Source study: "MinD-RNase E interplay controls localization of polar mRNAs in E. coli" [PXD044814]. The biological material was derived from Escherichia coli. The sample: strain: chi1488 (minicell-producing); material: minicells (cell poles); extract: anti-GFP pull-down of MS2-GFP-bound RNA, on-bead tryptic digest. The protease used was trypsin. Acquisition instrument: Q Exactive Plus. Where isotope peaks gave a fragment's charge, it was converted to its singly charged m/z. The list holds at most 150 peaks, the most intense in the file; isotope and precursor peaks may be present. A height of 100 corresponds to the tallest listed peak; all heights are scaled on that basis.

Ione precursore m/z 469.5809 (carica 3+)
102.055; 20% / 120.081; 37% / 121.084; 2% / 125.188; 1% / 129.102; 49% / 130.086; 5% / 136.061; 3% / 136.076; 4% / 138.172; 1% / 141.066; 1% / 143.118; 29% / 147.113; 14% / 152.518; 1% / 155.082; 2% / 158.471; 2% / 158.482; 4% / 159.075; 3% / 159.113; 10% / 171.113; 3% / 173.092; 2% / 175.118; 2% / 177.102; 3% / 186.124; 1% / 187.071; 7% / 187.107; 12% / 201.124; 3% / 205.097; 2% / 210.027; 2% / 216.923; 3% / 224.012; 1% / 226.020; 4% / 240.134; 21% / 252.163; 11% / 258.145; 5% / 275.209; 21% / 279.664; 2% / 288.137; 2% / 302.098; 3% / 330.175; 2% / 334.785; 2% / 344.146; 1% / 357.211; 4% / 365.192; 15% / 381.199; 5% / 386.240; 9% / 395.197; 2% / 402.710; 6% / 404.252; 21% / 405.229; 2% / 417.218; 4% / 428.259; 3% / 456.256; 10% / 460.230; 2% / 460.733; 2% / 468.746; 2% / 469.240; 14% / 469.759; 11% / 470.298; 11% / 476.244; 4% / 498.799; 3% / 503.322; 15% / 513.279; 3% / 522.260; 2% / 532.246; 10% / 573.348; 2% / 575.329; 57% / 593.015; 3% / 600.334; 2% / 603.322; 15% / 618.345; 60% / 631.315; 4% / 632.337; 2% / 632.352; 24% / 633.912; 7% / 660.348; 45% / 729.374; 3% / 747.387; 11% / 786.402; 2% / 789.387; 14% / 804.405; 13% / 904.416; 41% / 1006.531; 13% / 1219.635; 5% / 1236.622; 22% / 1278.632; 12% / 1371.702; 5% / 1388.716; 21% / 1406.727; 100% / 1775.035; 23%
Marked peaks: 147.11: y1 +K | 275.21: y2 +K | 404.25: y3 +E | 503.32: y4 +V | 252.16: y4^2+ | 618.35: y5 +D | 747.39: y6 +E | 804.41: y7 +G | 402.71: y7^2+ | 476.24: y8^2+ +F | 1236.62: y10 +RE | 171.11: b2 +GI | 456.26: b4 +RE | 603.32: b5 +F | 660.35: b6 +G | 789.39: b7 +E | 395.20: b7^2+ | 904.42: b8 +D | 129.10: y1-H2O | 130.09: y1-NH3 | 386.24: y3-H2O | 600.33: y5-H2O | 729.37: y6-H2O | 365.19: y6-H2O^2+ | 786.40: y7-H2O | 532.25: y9-NH3^2+ | 143.12: a2 | 428.26: a4 | 575.33: a5 | 632.35: a6 | 1406.73: p | 159.08: int. GE-CO | 177.10: int. FG-CO | 187.07: int. GE | 205.10: int. FG | 240.13: int. EK-H2O | 258.15: int. EK | 302.10: int. GED | 344.15: int. EDV | 357.21: int. VEK | 102.06: immonium E | 120.08: immonium F | 121.08: immonium F M+1
Candidate peptides:
  GIREFGEDVEKK	high, 99%
Mods: none; Elemental formula: C61H99N17O21; Theoretical neutral mass: 1405.7201 Da; Intensity explained: 77%; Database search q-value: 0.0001; Observed mass: 1405.721 Da